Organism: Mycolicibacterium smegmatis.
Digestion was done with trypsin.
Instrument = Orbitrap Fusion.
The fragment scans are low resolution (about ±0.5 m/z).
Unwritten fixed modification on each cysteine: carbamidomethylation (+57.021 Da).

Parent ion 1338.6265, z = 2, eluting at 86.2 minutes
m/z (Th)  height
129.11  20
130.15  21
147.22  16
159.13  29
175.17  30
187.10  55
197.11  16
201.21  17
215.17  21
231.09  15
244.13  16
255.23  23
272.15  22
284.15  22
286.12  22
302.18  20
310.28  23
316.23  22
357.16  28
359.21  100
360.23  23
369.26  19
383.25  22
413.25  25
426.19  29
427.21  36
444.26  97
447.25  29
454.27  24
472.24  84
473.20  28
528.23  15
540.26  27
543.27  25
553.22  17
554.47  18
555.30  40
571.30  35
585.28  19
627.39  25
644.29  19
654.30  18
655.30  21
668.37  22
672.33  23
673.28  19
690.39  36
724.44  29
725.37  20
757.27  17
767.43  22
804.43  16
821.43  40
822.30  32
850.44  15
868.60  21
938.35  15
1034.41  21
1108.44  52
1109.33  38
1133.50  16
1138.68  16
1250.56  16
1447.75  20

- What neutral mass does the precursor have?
  M = (m/z − 1.00728) × 2 = 2675.238 Da.

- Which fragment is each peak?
  y1 +K = 147.22 | y2 +Y = 310.28 | y3 +H = 447.25 | y5 +NE = 690.39 | y6 +M = 821.43 | y8 +NV = 1034.41 | y13 = 1447.75 | y13++ = 724.44 | b2 +DA = 187.10 | b3 +D = 302.18 | b4 +G = 359.21 | b5 +I = 472.24 | b6 +V = 571.30 | b7 +T = 672.33 | y1-H2O = 129.11 | y1-NH3 = 130.15 | y6-NH3 = 804.43 | b3-H2O = 284.15 | b5-H2O = 454.27 | b6-H2O = 553.22 | b7-H2O = 654.30 | b8-H2O = 767.43 | a2 = 159.13 | a5 = 444.26 | a6 = 543.27 | a7 = 644.29 | b4 iso1 = 360.23 | b5 iso1 = 473.20

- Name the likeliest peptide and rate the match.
  DADGIVTLTLDDPTGSANVMNEHYK - 99%